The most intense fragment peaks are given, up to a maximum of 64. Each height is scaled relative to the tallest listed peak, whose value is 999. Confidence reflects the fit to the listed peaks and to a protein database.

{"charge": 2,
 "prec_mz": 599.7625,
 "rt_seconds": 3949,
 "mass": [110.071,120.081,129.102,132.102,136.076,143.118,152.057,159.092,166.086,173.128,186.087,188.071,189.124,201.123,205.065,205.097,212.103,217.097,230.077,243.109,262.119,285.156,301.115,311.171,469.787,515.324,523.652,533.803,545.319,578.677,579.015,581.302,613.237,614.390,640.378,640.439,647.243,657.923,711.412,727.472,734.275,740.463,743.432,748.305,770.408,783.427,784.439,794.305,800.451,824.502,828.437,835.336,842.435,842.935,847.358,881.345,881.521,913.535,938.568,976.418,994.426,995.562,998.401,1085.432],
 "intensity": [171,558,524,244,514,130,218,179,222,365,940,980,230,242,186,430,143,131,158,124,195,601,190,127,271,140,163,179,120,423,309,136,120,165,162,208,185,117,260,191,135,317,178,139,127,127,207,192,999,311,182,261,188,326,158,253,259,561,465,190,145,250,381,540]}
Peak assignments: 205.10 = y1; 748.31 = y6; 835.34 = y7; 998.40 = y8; 1085.43 = y9; 201.12 = b2; 847.36 = b8; 994.43 = b9; 976.42 = b9-H2O; 173.13 = a2; 110.07 = imm(H); 120.08 = imm(F); 136.08 = imm(Y); 159.09 = imm(W)
Rank 1: ISYSGHDSFW (confidence 99%)
Explained intensity: 24% | Cleavages seen: 6 of 9 | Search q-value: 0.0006 | Source protein: Toll-like receptor 1 (TLR1, Q15399) | Location: 641-650 | Taxon: Homo sapiens | Precursor neutral mass: 1197.510 Da | Residues whose order the peaks leave open: G5-S8

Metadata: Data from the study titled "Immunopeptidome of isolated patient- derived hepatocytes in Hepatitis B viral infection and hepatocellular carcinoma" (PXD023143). Material from Homo sapiens was analysed. Sample details: extract: HLA-I bound peptides (immunoprecipitation). The peptides were measured without protease digestion. The measurements used Orbitrap Fusion Lumos as the mass spectrometer and HCD for fragmentation.